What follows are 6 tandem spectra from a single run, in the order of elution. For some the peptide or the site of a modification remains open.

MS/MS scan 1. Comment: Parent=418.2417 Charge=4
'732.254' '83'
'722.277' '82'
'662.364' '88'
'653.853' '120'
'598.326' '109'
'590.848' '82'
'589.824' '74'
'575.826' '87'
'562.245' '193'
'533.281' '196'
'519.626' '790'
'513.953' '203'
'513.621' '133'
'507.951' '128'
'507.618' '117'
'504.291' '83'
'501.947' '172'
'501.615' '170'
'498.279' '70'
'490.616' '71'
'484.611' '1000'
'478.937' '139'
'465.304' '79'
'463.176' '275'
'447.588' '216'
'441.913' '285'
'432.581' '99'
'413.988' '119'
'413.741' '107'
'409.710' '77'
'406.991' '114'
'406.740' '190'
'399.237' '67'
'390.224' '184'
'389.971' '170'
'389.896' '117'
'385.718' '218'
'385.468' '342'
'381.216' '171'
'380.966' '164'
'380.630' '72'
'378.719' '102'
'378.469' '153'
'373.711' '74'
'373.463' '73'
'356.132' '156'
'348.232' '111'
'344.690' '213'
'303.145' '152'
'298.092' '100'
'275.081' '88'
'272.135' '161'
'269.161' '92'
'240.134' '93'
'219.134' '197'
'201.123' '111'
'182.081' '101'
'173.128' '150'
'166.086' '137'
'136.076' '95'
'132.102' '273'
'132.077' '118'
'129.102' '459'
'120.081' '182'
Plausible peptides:
  RDIARARENIQKSL: moderate
Ion assignments:
132.102: y1
201.123: y2-H2O
219.134: y2
272.135: b2
413.741: prec-H2O^4
413.988: prec-NH3^4
441.913: b11^3
484.611: b12^3
513.621: b13^3
513.953: b13^3 13C
533.281: b9-NH3^2
589.824: b10-NH3^2
653.853: b11-NH3^2
662.364: b11^2

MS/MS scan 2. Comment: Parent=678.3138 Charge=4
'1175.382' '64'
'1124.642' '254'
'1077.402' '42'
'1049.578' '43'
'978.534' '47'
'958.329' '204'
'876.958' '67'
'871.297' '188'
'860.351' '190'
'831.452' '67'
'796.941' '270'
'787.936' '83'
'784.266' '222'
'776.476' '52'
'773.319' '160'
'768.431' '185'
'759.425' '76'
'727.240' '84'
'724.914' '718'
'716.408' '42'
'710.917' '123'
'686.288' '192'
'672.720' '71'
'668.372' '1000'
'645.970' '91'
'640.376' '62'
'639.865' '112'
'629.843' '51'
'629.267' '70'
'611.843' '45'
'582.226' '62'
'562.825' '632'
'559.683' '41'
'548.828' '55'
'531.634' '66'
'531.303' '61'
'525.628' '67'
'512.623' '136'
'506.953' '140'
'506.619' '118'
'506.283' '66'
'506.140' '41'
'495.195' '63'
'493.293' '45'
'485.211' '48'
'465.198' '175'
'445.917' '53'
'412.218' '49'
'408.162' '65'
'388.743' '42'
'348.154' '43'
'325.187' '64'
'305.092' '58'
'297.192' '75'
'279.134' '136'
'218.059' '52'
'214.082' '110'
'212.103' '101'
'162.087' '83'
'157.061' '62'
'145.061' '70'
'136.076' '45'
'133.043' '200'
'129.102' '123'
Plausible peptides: unknown

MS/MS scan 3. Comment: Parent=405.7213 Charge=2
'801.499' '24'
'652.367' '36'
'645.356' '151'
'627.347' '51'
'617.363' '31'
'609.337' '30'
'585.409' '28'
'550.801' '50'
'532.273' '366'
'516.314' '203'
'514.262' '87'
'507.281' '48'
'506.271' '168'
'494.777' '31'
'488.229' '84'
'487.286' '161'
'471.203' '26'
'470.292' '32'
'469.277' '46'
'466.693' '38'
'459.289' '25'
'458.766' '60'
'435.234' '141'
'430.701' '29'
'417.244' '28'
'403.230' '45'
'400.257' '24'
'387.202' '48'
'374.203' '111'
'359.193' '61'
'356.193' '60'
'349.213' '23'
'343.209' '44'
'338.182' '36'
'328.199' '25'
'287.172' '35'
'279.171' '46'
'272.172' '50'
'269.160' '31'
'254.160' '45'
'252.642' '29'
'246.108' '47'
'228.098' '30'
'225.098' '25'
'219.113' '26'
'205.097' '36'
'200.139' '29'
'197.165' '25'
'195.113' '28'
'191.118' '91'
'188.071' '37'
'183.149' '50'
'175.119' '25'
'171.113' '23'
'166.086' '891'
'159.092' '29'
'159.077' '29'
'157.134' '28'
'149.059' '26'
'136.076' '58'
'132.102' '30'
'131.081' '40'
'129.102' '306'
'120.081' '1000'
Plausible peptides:
  SAKSSALF: moderate
Ion assignments:
120.081: imm(F)
131.081: a2
159.077: b2
166.086: y1
200.139: internal AK
228.098: internal SSA-H2O
246.108: internal SSA
269.160: b3-H2O
279.171: y2
287.172: b3
356.193: b4-H2O
359.193: internal SSAL
374.203: b4
514.262: b6-H2O
532.273: b6
617.363: a7
627.347: b7-H2O
645.356: b7
652.367: y6

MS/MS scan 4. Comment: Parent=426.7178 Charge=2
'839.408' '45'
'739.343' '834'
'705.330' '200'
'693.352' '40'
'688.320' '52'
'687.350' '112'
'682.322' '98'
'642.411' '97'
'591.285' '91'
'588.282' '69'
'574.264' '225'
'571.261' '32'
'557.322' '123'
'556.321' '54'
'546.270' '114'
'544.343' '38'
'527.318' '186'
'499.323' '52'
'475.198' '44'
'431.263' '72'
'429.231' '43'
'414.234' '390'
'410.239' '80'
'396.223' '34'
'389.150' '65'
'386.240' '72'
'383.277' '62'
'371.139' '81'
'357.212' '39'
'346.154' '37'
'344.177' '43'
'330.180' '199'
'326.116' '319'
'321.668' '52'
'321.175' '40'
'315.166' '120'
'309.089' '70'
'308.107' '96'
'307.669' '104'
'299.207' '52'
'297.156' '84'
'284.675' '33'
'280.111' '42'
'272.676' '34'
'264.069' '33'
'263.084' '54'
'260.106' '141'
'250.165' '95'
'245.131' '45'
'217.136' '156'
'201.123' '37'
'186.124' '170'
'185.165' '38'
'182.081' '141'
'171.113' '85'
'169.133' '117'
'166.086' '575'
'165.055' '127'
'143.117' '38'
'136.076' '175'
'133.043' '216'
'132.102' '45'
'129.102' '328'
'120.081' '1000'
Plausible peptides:
  IGKEVC[Carbamidomethyl]F: moderate
Ion assignments:
120.081: imm(F)
133.043: imm(C(cam))
143.117: a2
166.086: y1
171.113: b2
186.124: internal GK
260.106: internal VC[Carbamidomethyl]
297.156: internal GKE-H2O
299.207: b3
308.107: y2-H2O
315.166: internal GKE
326.116: y2
344.177: b6^2
357.212: internal KEV
371.139: internal EVC[Carbamidomethyl]-H2O
389.150: internal EVC[Carbamidomethyl]
410.239: b4-H2O
414.234: internal GKEV
499.323: a5
527.318: b5
682.322: y5
687.350: b6
739.343: y6

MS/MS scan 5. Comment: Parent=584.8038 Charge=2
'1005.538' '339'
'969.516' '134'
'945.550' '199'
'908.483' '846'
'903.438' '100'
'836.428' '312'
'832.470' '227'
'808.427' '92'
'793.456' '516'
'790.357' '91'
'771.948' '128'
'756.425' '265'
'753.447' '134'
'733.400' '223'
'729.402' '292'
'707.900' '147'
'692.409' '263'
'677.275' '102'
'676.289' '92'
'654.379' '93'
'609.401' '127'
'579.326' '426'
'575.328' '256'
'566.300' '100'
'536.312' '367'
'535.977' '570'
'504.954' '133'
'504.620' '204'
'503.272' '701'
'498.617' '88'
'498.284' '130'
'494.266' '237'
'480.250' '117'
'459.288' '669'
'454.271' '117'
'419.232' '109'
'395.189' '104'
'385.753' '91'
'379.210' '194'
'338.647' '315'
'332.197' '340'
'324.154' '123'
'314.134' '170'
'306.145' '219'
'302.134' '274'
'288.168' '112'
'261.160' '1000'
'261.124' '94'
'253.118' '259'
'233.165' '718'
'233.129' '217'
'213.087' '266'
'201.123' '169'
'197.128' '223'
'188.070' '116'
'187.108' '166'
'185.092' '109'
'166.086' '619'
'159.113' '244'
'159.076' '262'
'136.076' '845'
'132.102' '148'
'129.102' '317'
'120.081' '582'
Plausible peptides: none found

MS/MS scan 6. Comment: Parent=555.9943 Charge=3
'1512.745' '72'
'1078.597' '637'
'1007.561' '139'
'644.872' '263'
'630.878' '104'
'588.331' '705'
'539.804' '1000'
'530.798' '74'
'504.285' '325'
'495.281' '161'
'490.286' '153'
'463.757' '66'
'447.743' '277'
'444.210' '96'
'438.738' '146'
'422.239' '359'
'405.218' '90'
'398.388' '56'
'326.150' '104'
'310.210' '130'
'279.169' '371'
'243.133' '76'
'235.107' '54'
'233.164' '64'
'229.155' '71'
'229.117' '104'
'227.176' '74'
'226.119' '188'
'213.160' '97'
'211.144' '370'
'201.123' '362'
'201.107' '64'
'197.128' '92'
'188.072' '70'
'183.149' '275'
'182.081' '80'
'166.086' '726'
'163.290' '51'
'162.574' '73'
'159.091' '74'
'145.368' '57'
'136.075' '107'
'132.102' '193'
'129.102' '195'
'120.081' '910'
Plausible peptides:
  LHRALESSIAPIVIF: very strong
Ion assignments:
120.081: imm(F)
166.086: y1
183.149: internal PI-CO
201.123: internal SI
211.144: internal PI
213.160: internal IV
243.133: internal LE
279.169: y2
310.210: internal PIV
438.738: b8-H2O^2
447.743: b8^2
495.281: b9-H2O^2
504.285: b9^2
530.798: b10-H2O^2
539.804: b10^2
588.331: b11^2
644.872: b12^2
1007.561: b9
1078.597: b10

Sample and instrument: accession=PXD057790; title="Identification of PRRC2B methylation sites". Organism of origin: Homo sapiens. The digesting enzyme was chymotrypsin. Run on Q Exactive, fragmented with HCD.